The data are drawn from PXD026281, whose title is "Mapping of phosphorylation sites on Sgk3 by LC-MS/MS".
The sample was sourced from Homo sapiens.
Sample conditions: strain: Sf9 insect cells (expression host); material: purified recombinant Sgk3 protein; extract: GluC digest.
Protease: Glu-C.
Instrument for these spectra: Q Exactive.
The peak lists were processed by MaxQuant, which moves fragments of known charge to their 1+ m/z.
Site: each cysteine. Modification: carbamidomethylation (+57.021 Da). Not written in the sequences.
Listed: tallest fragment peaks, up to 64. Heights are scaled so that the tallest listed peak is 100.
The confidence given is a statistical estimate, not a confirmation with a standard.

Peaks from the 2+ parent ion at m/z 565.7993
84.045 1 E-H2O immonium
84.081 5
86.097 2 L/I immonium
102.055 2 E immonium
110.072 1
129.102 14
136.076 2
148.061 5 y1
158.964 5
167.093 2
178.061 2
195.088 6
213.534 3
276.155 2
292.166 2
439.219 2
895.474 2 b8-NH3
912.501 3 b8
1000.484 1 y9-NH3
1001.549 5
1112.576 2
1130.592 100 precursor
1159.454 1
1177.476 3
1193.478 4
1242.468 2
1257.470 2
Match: IAQRSRAEAE - 60%
Precursor neutral mass: 1129.584 Da